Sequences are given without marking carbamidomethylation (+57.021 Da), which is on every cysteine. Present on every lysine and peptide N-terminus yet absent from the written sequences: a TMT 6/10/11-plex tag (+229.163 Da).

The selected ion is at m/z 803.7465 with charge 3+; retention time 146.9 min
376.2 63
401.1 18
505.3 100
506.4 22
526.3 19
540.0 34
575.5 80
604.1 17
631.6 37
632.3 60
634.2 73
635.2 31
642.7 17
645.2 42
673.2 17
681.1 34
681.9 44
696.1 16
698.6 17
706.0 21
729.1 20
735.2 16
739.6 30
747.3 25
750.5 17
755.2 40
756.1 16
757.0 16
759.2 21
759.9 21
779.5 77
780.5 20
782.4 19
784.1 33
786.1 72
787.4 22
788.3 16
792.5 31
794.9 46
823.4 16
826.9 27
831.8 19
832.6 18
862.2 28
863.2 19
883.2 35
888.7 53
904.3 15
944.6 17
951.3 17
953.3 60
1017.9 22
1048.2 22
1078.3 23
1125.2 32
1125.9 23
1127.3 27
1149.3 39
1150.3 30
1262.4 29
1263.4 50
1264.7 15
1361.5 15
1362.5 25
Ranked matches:
1. EELNS[Phospho]PVAIVDADLEEK	confident
Theoretical neutral mass: 2408.2129 Da | Explained intensity: 41% | Bonds covered: 9 of 16 | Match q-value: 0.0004 | Protein match: S1 RNA-binding domain-containing protein 1 (Srbd1, Q497V5) | Location: 85-101
Peaks accounted for:
376.2	y1
505.3	y2
634.2	y3
747.3	y4
862.2	y5
1078.3	b7
1149.3	b8
575.5	b8^2
1262.4	b9
631.6	b9^2
1361.5	b10
681.1	b10^2
831.8	b13^2
888.7	b14^2
953.3	b15^2
526.3	b8-H3PO4^2
951.3	a6
506.4	y2 iso1
635.2	y3 iso1
863.2	y5 iso1
1150.3	b8 iso1

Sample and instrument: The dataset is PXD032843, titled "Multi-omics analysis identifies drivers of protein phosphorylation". The specimen is from Mus musculus. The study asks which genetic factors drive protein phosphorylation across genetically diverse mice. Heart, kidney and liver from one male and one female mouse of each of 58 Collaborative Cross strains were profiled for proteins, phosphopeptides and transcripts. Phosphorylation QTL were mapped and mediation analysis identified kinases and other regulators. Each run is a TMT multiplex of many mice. Conditions of this sample: strain: Collaborative Cross strains (mixed in multiplex); material: liver; treatment: fasted 6 hours; extract: Fe-NTA phosphopeptide enrichment; multiplexed samples: male and female mice of 58 Collaborative Cross strains plus pooled reference. Protein digestion was performed with trypsin. Fragmentation was carried out by CID. The fragment scans are low resolution (about ±0.5 m/z).